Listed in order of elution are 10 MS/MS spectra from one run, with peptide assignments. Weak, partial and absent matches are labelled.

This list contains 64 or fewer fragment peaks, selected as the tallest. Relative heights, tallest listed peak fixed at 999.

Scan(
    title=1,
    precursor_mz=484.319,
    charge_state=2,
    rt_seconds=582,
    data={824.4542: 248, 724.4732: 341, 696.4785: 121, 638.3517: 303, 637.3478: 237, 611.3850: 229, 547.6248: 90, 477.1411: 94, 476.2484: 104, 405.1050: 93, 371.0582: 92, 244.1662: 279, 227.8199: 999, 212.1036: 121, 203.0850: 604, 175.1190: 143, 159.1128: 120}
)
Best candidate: IRVELIPK [90%]
Matched intensity: 23%; Cleavages seen: 2 of 7; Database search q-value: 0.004
Marked peaks: y2+ (244.1662), b5+ (611.3850), a6+ (696.4785), b6+ (724.4732)

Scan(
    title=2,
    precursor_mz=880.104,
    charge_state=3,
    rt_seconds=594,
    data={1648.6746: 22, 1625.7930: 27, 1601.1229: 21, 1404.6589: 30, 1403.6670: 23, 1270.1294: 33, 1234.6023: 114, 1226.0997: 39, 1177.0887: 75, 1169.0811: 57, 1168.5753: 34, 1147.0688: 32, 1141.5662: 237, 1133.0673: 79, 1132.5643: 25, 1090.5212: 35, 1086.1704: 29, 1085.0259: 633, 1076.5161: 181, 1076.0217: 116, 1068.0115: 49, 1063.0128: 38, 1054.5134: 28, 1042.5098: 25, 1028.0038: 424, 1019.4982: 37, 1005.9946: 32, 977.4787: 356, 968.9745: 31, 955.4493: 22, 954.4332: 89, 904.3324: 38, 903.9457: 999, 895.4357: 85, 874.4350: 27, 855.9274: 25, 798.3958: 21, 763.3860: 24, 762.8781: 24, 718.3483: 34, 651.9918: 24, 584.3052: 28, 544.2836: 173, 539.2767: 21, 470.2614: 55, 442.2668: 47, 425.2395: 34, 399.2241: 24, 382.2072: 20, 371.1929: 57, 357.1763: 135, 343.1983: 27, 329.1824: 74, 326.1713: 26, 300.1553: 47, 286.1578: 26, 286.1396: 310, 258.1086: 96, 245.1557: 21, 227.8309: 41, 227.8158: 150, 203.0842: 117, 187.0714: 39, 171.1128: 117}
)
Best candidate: VADALNTFPNATARIEGHTDNTGPR [99%]
Matched intensity: 81%; Cleavages seen: 12 of 24; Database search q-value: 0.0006
Marked peaks: b2+ (171.1128), internal-AD (187.0714), internal-ADA (258.1086), b3+ (286.1396), internal-DAL (300.1553), a4+ (329.1824), b4+ (357.1763), internal-ADAL (371.1929), a5+ (442.2668), b5+ (470.2614), y5+ (544.2836), b6+ (584.3052), y14++ (762.8781), y14++ M+1 (763.3860), y15++ (798.3958), precursor-NH3+++ (874.4350), y17-NH3++ (895.4357), y17++ (903.9457), y9+ (954.4332), y18-NH3++ (968.9745), y18++ (977.4787), y19-NH3++ (1019.4982), y19++ (1028.0038), y20-H2O++ (1076.0217), y20-NH3++ (1076.5161), y20++ (1085.0259), y21-H2O++ (1132.5643), y21++ (1141.5662), y22-NH3++ (1168.5753), y22-NH3++ M+1 (1169.0811), y22++ (1177.0887), y23++ (1234.6023), y24++ (1270.1294)

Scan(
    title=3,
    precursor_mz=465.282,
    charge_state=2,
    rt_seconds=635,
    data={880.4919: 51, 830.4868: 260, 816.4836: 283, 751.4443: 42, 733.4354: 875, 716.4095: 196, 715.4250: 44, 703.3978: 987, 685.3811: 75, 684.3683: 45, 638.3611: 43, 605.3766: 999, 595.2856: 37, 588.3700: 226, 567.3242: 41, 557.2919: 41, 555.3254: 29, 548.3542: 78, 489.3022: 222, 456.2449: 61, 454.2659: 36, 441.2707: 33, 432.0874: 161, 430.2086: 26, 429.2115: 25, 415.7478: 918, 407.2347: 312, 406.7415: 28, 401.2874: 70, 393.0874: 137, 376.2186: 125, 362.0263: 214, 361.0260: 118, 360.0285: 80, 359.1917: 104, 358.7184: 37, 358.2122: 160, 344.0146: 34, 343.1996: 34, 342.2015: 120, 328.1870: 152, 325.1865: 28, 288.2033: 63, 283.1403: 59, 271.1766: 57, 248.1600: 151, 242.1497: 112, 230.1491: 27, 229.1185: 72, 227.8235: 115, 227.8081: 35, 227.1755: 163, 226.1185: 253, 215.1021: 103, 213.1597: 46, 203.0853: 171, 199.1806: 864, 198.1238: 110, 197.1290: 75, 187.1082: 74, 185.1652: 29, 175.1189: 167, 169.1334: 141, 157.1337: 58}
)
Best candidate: VPQGFILR [99%]
Matched intensity: 54%; Cleavages seen: 7 of 7; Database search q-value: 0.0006
Marked peaks: a2+ (169.1334), y1+ (175.1189), b2+ (197.1290), internal-PQ-CO (198.1238), internal-IL-CO (199.1806), internal-PQ (226.1185), internal-IL (227.1755), y2-NH3+ (271.1766), internal-PQG (283.1403), y2+ (288.2033), b3+ (325.1865), y3+ (401.2874), y7-NH3++ (407.2347), y7++ (415.7478), internal-PQGF (430.2086), y4+ (548.3542), y5+ (605.3766), y6-NH3+ (716.4095), y6+ (733.4354), y7+ (830.4868)

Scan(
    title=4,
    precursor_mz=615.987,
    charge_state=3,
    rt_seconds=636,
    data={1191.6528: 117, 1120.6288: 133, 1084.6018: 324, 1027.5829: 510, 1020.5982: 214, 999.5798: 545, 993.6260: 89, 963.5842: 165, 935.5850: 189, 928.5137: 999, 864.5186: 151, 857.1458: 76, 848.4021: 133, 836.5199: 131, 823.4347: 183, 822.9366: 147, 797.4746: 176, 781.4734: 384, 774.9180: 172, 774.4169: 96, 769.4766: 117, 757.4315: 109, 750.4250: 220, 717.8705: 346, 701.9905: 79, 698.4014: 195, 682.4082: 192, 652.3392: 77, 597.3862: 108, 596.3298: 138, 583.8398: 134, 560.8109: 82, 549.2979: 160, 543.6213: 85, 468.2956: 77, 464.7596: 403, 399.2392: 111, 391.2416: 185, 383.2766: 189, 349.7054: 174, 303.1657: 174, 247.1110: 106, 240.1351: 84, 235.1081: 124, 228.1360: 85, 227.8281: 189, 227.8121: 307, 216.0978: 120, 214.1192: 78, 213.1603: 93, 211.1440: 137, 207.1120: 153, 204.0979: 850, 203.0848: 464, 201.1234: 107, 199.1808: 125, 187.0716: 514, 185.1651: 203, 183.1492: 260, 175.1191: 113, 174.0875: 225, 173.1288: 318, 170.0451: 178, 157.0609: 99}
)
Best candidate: NSPLNEAAFLDRASNVK [90%]
Matched intensity: 13%; Cleavages seen: 5 of 16; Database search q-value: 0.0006
Marked peaks: a2+ (174.0875), y10++ (560.8109), y11++ (596.3298), y12-NH3++ (652.3392), y13++ (717.8705), y14++ (774.4169), y14++ M+1 (774.9180), y15++ (822.9366), y15++ M+1 (823.4347), y10+ (1120.6288), y11+ (1191.6528)
Apparently also in the isolation window: LLRPAMVM(ox)VGQ, 2+, precursor 615.84. Ions: y2+ (204.0979), y3+ (303.1657), b3+ (383.2766), b6+ (682.4082), b7+ (781.4734), y8+ (848.4021), b8+ (928.5137), b9+ (1027.5829), b10+ (1084.6018)

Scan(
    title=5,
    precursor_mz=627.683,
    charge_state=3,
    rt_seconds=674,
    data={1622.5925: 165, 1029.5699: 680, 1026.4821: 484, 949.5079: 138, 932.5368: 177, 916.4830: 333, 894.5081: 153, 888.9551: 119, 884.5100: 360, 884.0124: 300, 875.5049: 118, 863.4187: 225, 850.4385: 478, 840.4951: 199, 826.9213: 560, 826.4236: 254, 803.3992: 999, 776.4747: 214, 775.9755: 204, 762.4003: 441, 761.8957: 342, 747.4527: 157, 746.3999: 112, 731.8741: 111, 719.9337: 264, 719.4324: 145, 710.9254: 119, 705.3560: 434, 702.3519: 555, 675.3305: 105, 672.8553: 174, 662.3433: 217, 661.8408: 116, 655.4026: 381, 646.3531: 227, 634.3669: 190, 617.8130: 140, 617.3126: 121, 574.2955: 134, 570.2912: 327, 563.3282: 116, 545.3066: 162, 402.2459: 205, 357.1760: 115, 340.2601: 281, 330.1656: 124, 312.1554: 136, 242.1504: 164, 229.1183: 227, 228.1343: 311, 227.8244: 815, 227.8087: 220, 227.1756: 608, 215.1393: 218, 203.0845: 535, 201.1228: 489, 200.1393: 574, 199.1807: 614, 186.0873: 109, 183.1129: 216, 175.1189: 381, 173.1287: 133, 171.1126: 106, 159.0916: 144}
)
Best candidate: AGIIHAAIGQVGFTAEAVR [90%]
Matched intensity: 12%; Cleavages seen: 9 of 18; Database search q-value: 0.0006
Marked peaks: y1+ (175.1189), b3+ (242.1504), y5+ (545.3066), b6+ (563.3282), b7+ (634.3669), y6+ (646.3531), b8+ (747.4527), y8+ (850.4385), b10+ (932.5368), y9+ (949.5079)
Apparently also in the isolation window: IILITGAGDGIGR, 2+, precursor 628.37. Ions: b2+ (227.1756), b3+ (340.2601), y4+ (402.2459), y6+ (574.2955), y8+ (702.3519), y9+ (803.3992), y10+ (916.4830), y11+ (1029.5699)

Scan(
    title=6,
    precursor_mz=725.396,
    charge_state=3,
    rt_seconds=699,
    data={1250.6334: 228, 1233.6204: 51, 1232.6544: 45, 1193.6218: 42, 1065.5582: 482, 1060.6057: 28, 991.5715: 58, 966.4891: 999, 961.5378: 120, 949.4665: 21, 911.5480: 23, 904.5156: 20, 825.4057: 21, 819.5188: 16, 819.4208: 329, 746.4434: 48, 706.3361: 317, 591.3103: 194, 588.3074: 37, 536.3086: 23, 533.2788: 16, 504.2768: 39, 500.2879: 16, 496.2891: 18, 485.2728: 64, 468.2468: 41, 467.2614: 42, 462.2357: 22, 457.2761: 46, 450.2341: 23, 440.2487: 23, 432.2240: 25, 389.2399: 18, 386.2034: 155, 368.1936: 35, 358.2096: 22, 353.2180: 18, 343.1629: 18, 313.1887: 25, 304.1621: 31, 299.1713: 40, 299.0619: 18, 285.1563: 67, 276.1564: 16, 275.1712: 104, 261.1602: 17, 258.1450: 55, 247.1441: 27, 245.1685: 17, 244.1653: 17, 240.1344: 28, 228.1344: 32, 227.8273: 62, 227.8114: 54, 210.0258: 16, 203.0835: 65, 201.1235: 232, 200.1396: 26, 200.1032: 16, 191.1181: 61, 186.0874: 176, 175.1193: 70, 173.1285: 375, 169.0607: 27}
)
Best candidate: MNEAIAQIQALPAIHGEIVR [60%]; else other [40%]
Marked peaks: y1+ (175.1193), y9++ (496.2891), y9+ (991.5715)
Apparently also in the isolation window: SLGQVFIDSSIER, 2+, precursor 725.88. Ions: b2+ (201.1235), b3+ (258.1450), y2+ (304.1621), b4+ (386.2034), b5+ (485.2728), y4+ (504.2768), y5+ (591.3103), y6+ (706.3361), y7+ (819.4208), y8+ (966.4891), y9+ (1065.5582), y10+ (1193.6218), y11+ (1250.6334)

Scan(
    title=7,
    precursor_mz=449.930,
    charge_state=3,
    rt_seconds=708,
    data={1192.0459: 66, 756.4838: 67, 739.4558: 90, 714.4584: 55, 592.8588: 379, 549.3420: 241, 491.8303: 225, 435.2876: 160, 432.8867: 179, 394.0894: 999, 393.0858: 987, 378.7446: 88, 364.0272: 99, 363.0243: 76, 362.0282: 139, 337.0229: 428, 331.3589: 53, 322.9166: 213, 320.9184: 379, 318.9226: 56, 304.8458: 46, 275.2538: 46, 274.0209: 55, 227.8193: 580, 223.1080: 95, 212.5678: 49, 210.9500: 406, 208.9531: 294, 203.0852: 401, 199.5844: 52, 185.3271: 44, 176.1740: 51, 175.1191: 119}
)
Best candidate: YSDLIAALGLRR [99%]
Matched intensity: 20%; Cleavages seen: 6 of 11; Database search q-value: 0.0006
Marked peaks: y1+ (175.1191), a2+ (223.1080), y7++ (378.7446), y8++ (435.2876), y9++ (491.8303), y10++ (549.3420), y11++ (592.8588), y7-NH3+ (739.4558), y7+ (756.4838)

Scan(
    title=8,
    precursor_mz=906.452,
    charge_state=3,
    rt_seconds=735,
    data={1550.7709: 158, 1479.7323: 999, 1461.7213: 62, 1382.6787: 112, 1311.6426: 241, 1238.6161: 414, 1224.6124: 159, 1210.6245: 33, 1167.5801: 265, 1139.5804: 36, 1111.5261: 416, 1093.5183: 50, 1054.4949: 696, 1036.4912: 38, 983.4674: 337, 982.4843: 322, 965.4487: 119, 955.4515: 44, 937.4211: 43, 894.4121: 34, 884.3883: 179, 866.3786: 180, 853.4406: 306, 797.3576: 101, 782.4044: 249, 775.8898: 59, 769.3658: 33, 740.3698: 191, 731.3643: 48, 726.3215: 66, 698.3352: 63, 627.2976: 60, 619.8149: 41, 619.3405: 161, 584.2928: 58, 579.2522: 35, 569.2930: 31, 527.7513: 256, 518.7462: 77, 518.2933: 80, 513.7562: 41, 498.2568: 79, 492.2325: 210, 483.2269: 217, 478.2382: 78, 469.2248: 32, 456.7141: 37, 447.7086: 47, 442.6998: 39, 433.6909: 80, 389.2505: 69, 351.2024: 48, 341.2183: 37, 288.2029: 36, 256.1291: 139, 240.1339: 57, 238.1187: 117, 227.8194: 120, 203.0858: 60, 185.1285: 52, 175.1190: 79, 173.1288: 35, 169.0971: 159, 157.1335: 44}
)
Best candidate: APTHGDFASVAIAPASLEEAYTETIR [99%]
Matched intensity: 88%; Cleavages seen: 21 of 25; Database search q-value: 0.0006
Marked peaks: internal-AI-CO (157.1335), b2+ (169.0971), y1+ (175.1190), internal-AI (185.1285), internal-PAS-H2O (238.1187), internal-APA (240.1339), internal-PAS (256.1291), y2+ (288.2029), y3+ (389.2505), b9-H2O++ (433.6909), b9++ (442.6998), b10-H2O++ (483.2269), b10++ (492.2325), internal-PASLE (498.2568), y4+ (518.2933), b11-H2O++ (518.7462), b11++ (527.7513), b6+ (579.2522), b12++ (584.2928), y5+ (619.3405), b13++ (619.8149), internal-PASLEE (627.2976), b7+ (726.3215), y13-H2O++ (731.3643), y13++ (740.3698), a8+ (769.3658), y14++ (775.8898), y6+ (782.4044), b8+ (797.3576), y7+ (853.4406), b9-H2O+ (866.3786), b9+ (884.3883), b10-H2O+ (965.4487), y8+ (982.4843), b11-H2O+ (1036.4912), b11+ (1054.4949), y9-H2O+ (1093.5183), y9+ (1111.5261), a12+ (1139.5804), b12+ (1167.5801), a13+ (1210.6245), y10+ (1224.6124), b13+ (1238.6161), y11+ (1311.6426), y12+ (1382.6787), y13-H2O+ (1461.7213), y13+ (1479.7323), y14+ (1550.7709)

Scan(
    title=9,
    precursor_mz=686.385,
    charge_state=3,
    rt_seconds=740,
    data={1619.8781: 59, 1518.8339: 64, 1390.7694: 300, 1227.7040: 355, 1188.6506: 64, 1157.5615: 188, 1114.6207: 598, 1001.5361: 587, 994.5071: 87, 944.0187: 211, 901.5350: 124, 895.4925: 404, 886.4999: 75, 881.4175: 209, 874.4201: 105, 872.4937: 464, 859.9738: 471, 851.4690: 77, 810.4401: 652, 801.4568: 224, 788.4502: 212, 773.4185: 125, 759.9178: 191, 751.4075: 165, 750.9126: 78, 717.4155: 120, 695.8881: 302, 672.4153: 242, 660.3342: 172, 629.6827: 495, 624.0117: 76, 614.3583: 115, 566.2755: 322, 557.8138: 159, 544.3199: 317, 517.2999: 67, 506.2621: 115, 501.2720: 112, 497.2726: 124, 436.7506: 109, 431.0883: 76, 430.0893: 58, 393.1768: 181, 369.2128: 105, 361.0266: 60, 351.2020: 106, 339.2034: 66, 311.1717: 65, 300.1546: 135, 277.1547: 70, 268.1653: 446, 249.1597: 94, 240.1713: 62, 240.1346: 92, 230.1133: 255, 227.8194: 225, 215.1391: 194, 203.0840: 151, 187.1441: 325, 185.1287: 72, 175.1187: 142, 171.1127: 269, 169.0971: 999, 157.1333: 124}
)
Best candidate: VAPAVTQYLLEAEKNALAR [99%]
Matched intensity: 76%; Cleavages seen: 14 of 18; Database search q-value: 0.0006
Marked peaks: internal-AL-CO (157.1333), internal-AP (169.0971), b2+ (171.1127), y1+ (175.1187), internal-AL (185.1287), internal-TQ (230.1133), internal-APA (240.1346), a3+ (240.1713), internal-YL-CO (249.1597), b3+ (268.1653), internal-YL (277.1547), b4+ (339.2034), internal-PAVT (369.2128), internal-TQY (393.1768), y8++ (436.7506), internal-PAVTQ (497.2726), y9++ (501.2720), internal-TQYL (506.2621), y5+ (544.3199), y10++ (557.8138), y11++ (614.3583), y17+++ (629.6827), internal-PAVTQY (660.3342), y6+ (672.4153), y12++ (695.8881), y13-H2O++ (750.9126), y13-NH3++ (751.4075), y13++ (759.9178), y7+ (801.4568), y14++ (810.4401), y15-NH3++ (851.4690), y15++ (859.9738), y8+ (872.4937), y16++ (895.4925), y17++ (944.0187), y9+ (1001.5361), y10+ (1114.6207), y11+ (1227.7040), y12+ (1390.7694), y13+ (1518.8339), y14+ (1619.8781)

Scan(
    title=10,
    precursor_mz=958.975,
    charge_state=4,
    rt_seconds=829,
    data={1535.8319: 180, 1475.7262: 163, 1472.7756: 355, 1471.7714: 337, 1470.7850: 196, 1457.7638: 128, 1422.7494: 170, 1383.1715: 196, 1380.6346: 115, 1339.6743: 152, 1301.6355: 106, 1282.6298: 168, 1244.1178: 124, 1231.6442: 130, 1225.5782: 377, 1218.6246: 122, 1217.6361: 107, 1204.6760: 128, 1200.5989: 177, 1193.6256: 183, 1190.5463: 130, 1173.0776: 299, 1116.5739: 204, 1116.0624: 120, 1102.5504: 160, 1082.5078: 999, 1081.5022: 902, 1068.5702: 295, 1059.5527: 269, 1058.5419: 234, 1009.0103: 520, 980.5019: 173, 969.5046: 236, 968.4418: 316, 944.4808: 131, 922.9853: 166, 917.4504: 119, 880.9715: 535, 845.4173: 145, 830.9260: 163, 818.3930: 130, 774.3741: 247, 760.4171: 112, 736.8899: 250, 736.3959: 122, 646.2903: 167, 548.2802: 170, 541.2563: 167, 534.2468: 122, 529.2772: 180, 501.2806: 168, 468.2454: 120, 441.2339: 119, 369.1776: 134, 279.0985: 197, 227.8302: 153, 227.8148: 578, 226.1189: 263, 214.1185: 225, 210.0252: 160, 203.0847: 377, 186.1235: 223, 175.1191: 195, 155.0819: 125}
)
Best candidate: VGAGPFPTELVYDAANDVGDAIGKHLGTVGSEFGASTGR [90%]
Matched intensity: 34%; Cleavages seen: 17 of 38; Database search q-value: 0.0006
Marked peaks: y1+ (175.1191), internal-AGP (226.1189), internal-PTEL (441.2339), a6+ (501.2806), b6+ (529.2772), y6+ (548.2802), y17++ (830.9260), y19++ (922.9853), y10+ (968.4418), b10+ (969.5046), y20++ (980.5019), y21++ (1009.0103), y22++ (1058.5419), b11+ (1068.5702), y23++ (1116.0624), y23++ M+1 (1116.5739), y24++ (1173.0776), y13+ (1225.5782), b12+ (1231.6442), y26++ (1244.1178), y27++ (1301.6355), y28++ (1383.1715), y15+ (1475.7262)

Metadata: Cleaved with trypsin. MS/MS acquired on Orbitrap Exploris 240.